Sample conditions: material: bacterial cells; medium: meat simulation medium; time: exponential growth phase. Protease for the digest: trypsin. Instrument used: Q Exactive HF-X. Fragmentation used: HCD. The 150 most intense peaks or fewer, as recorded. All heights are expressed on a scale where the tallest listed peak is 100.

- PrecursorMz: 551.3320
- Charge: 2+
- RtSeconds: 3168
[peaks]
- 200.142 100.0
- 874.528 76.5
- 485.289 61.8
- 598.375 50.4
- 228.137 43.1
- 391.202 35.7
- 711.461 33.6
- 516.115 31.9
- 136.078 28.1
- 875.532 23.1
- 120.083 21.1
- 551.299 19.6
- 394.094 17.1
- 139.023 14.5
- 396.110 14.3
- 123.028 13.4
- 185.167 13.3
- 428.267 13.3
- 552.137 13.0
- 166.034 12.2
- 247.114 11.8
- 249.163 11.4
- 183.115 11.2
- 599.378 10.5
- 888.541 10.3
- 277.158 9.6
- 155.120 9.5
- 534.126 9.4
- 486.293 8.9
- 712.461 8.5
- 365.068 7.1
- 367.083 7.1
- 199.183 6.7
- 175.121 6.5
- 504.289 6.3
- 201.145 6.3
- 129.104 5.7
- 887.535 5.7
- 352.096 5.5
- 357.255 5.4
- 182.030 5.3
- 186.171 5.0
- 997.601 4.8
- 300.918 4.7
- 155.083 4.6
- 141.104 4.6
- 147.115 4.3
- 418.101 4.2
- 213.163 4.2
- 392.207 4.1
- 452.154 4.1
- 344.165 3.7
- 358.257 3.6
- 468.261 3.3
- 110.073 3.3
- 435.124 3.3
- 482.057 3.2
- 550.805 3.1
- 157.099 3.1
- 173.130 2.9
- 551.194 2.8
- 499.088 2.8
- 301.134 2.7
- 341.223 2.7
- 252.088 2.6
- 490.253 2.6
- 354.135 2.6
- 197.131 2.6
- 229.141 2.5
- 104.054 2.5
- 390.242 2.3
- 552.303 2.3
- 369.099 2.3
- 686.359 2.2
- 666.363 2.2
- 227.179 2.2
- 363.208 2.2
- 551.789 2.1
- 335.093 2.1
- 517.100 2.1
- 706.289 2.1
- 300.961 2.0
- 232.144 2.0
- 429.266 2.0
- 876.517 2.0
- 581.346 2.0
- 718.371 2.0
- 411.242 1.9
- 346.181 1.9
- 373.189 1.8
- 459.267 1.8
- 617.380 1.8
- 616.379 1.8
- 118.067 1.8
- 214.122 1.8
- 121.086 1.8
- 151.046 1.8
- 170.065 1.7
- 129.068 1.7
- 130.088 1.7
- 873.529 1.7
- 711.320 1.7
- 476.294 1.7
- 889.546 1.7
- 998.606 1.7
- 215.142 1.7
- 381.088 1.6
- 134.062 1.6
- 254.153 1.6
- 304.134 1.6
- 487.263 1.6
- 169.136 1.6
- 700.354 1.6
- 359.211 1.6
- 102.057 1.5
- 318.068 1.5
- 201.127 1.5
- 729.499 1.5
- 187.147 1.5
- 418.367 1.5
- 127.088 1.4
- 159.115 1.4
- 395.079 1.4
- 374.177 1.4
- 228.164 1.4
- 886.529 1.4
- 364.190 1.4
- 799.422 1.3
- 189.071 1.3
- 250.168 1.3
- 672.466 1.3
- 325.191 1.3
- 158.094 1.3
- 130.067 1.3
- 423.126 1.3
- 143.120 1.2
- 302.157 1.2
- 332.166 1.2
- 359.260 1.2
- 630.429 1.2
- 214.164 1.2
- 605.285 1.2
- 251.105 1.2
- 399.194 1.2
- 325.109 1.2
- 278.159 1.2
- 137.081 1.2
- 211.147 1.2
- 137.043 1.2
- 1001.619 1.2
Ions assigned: 175.121 is y1 +R; 232.144 is y2 +G; 428.267 is y4 +PV; 485.289 is y5 +G; 598.375 is y6 +L; 711.461 is y7 +L; 874.528 is y8 +Y; 228.137 is b2 +NI; 391.202 is b3 +Y; 504.289 is b4 +L; 617.380 is b5 +L; 158.094 is y1-17; 411.242 is y4-17; 468.261 is y5-17; 581.346 is y6-17; 373.189 is b3-18; 374.177 is b3-17; 487.263 is b4-17; 200.142 is a2; 363.208 is a3; 476.294 is a4; 127.088 is internal GP-28; 129.104 is internal VG-28; 155.083 is internal GP; 157.099 is internal VG; 169.136 is internal PV-28; 197.131 is internal PV; 199.183 is internal LL-28; 227.179 is internal LL; 249.163 is internal IY-28; 254.153 is internal GPV; 277.158 is internal IY; 390.242 is internal IYL; 136.078 is imm(Y); 137.081 is imm(Y) 13C; 201.145 is a2 13C; 229.141 is b2 13C; 250.168 is internal IY-28 13C; 278.159 is internal IY 13C; 392.207 is b3 13C; 486.293 is y5 13C; 599.378 is y6 13C; 712.461 is y7 13C; 875.532 is y8 13C
Proposed peptides:
  NIYLLGPVGR (99%)
Modified residues: none; Chemical formula: C51H84N14O13; Bonds covered: 7 of 9; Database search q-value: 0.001